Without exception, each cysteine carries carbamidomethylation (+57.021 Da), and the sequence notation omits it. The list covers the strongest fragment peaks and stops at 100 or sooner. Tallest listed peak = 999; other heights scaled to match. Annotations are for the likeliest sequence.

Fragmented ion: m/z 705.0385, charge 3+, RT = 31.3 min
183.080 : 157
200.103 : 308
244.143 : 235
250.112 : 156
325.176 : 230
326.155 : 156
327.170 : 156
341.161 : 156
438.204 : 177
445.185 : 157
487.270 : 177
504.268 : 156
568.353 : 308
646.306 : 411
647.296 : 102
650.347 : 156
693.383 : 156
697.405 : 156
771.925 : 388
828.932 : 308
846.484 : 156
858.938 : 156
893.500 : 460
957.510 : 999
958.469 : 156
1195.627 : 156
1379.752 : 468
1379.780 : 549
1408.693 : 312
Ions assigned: y5+ (568.353); y8+ (893.500); y13+ (1379.752); y14++ (771.925); y15++ (828.932); y18++ (957.510); b2+ (200.103); PVEPLN internal (650.347)
Candidates, best first:
1. AQGSINYPSSSKPVEPLNPK - 0.90
Elemental formula: C93H149N25O31 | Mass error: +4.0 ppm | Explained intensity: 45% | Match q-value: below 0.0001 | From protein: Podocin (Nphs2, Q91X05) | Location: 359-378 | Organism: Mus musculus | Observed mass: 2112.094 Da

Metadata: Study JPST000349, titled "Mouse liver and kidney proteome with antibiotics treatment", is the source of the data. The sample was prepared from Mus musculus. Liver and kidney membrane fractions (crude and plasma membrane), digested and analysed on a TripleTOF 5600 in information-dependent acquisition mode. Sample conditions: material: kidney. The digesting enzyme was trypsin. MS/MS acquired on TripleTOF 5600.